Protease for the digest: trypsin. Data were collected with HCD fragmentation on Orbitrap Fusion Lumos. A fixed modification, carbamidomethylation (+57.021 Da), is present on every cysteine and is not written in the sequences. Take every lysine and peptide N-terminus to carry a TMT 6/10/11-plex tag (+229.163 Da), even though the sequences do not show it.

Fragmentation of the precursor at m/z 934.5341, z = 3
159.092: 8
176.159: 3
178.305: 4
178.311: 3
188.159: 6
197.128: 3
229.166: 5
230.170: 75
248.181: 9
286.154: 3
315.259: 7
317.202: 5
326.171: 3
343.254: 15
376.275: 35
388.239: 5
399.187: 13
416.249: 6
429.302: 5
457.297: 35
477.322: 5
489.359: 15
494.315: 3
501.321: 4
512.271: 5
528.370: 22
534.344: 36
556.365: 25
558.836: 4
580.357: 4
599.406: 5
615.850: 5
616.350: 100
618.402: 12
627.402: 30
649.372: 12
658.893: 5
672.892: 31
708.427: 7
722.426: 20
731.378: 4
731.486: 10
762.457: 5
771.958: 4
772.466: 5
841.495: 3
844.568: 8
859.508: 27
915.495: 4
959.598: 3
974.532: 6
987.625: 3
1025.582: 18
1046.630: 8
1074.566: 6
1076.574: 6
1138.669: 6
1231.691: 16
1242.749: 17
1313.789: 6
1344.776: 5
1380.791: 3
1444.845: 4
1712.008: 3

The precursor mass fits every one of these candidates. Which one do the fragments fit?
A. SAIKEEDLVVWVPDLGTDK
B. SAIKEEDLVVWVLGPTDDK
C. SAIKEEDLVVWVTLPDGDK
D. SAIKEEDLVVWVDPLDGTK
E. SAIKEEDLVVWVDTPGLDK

D.

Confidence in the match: 99%
Marked peaks:
159.092,imm W
230.170,whole tag
286.154,int(VW)
317.202,b1
326.171,int(DPL)
376.275,y1
388.239,b2
477.322,y2
494.315,b5++
501.321,b3
534.344,y3
558.836,b6++
616.350,b7++
649.372,y4
672.892,b8++
722.426,b9++
731.378,int(KEED)
762.457,y5
771.958,b10++
772.466,b10++ M+1
841.495,y6-H2O
859.508,y6
974.532,y7
987.625,b5
1231.691,b7
1344.776,b8